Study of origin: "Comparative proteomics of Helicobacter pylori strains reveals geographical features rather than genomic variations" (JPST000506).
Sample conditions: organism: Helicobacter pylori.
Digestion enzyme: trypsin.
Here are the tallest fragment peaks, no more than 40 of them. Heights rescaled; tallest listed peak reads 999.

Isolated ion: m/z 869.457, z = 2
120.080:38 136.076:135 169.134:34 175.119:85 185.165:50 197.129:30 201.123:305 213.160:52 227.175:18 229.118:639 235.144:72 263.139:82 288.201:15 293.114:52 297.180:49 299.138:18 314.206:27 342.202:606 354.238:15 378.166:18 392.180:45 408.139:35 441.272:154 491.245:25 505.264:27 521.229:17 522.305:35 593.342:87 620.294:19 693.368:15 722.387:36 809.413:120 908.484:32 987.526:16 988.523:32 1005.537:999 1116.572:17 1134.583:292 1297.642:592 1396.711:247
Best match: DLIVYEPVSEASFLR - very high
PTMs: none
Molecular formula: C80H124N18O25
Theoretical neutral mass: 1736.8985 Da
Explained intensity: 95%
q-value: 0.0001
Measured neutral mass: 1736.899 Da
Identified fragments: y9+ 1005.537, b2+ 229.118, b3+ 342.202, y11+ 1297.642, a2+ 201.123, y10+ 1134.583, y12+ 1396.711, b4+ 441.272, Imm-Y 136.076, y7+ 809.413, y5+ 593.342, y1+ 175.119, internal VY 263.139, internal VY-CO 235.144, internal IV 213.160, internal YE 293.114, internal IV-CO 185.165, internal VYE 392.180, Imm-F 120.080, y6+ 722.387, y4+ 522.305, internal PV-CO 169.134, y8+ 908.484, internal PV 197.129, a3+ 314.206, internal IVYE 505.264, internal LI 227.175, y10-H2O+ 1116.572, y9-H2O+ 987.526, y2+ 288.201